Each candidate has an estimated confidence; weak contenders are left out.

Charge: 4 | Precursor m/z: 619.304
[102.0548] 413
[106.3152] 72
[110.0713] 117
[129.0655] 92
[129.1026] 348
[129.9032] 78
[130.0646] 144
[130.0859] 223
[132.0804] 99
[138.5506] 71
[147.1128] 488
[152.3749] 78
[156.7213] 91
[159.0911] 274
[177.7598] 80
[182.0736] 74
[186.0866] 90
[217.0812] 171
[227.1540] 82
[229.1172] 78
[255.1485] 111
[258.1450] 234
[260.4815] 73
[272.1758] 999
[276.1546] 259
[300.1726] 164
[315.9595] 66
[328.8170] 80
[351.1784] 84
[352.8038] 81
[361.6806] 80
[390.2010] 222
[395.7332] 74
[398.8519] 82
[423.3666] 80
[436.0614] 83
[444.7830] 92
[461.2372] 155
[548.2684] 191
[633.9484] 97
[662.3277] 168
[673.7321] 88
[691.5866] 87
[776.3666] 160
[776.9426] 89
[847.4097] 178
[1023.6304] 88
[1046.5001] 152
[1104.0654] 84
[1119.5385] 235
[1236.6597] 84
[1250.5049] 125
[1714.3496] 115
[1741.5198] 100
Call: WIPARSTRRDDNSAANNSANEK with an M+1 precursor - 0.90
Chemical formula: C100H161N37O37; From protein: Eukaryotic translation initiation factor 4 gamma 2 (EIF4G2, P78344); Order not fixed by the main ion series: W1-I2, P3-A15
Matched peaks: 147.1128 -> y1 | 276.1546 -> y2 | 390.2010 -> y3 | 461.2372 -> y4 | 548.2684 -> y5 | 776.3666 -> y7 | 300.1726 -> b2 | 129.1026 -> y1-18 | 130.0859 -> y1-17 | 258.1450 -> y2-18 | 272.1758 -> a2 | 186.0866 -> int(AN) | 102.0548 -> Imm-E | 159.0911 -> Imm-W

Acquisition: The sample was taken from Homo sapiens. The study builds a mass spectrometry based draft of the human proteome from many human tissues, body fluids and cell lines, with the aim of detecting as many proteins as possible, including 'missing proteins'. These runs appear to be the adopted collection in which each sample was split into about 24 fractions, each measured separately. Enzyme: trypsin. Note that fragmentation was by HCD.